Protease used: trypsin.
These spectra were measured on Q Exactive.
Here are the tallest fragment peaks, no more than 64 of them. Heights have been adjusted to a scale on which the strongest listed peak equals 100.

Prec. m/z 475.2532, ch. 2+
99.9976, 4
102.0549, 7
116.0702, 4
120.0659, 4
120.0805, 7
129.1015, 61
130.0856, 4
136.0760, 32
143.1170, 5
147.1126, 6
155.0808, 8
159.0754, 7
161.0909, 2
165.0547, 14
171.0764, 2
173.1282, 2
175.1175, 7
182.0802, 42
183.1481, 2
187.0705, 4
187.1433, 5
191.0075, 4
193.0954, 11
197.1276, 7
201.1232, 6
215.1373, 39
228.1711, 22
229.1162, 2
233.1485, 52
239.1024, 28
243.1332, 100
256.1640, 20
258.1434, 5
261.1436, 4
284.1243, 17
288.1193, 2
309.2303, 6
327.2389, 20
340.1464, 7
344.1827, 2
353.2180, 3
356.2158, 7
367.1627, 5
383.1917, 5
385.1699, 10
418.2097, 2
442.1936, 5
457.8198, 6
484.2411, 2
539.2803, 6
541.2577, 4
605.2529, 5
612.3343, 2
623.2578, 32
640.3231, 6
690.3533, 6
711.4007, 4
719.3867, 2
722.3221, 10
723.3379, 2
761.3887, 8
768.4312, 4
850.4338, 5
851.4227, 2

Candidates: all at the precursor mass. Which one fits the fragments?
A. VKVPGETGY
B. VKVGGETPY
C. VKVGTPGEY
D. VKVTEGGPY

VKVPGETGY (A). Counting the matched b and y ions gives 10 for A, 7 for B, 7 for C and 7 for D.

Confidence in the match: secure
Fragment annotation:
m/z 182.0802: y1
m/z 239.1024: y2
m/z 340.1464: y3
m/z 623.2578: y6
m/z 722.3221: y7
m/z 850.4338: y8
m/z 228.1711: b2
m/z 327.2389: b3
m/z 711.4007: b7
m/z 768.4312: b8
m/z 605.2529: y6-H2O
m/z 309.2303: b3-H2O
m/z 284.1243: PGE internal
m/z 288.1193: GET internal
m/z 383.1917: VPGE internal
m/z 385.1699: PGET internal
m/z 442.1936: PGETG internal
m/z 102.0549: Imm-E
m/z 136.0760: Imm-Y